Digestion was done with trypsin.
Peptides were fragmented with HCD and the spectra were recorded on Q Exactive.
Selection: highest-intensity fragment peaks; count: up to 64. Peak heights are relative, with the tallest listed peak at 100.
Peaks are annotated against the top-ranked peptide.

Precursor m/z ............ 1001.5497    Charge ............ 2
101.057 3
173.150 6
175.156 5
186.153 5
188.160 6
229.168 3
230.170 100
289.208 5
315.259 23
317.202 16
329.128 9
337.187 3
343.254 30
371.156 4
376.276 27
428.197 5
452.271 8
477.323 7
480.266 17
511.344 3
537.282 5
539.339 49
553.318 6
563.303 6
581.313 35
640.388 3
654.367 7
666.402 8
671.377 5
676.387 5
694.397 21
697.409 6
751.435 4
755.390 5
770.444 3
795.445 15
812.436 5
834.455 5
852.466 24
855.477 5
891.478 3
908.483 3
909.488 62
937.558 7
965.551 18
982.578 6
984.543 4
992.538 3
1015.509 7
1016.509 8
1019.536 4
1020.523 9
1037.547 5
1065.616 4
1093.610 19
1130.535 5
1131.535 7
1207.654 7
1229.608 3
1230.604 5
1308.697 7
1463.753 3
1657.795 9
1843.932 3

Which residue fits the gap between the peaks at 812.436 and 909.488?
The residue mass of proline (P) is 97.053, which matches the gap of 97.052.

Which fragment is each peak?
376.276 y1 +K(+229.16)
539.339 y2 +Y
654.367 y3 +D
812.436 y5 +GT
909.488 y6 +P
1037.547 y7 +Q
1207.654 y9 +GL
1308.697 y10 +T
317.202 b1 +(+229.16)-S
480.266 b2 +Y
581.313 b3 +T
694.397 b4 +I
795.445 b5 +T
852.466 b6 +G
965.551 b7 +L
1093.610 b8 +Q
1463.753 b12
891.478 y6-H2O
1019.536 y7-H2O
1020.523 y7-NH3
563.303 b3-H2O
676.387 b4-H2O
834.455 b6-H2O
289.208 a1
452.271 a2
553.318 a3
666.402 a4
937.558 a7
1065.616 a8
992.538 p-H2O²⁺
371.156 internal PGTD
230.170 intact tag

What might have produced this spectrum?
{"(+229.16)-SYTITGLQPGTDYK(+229.16)": 0.99}

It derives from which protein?
Fibronectin (FN1, P02751), residues 1958 to 1971.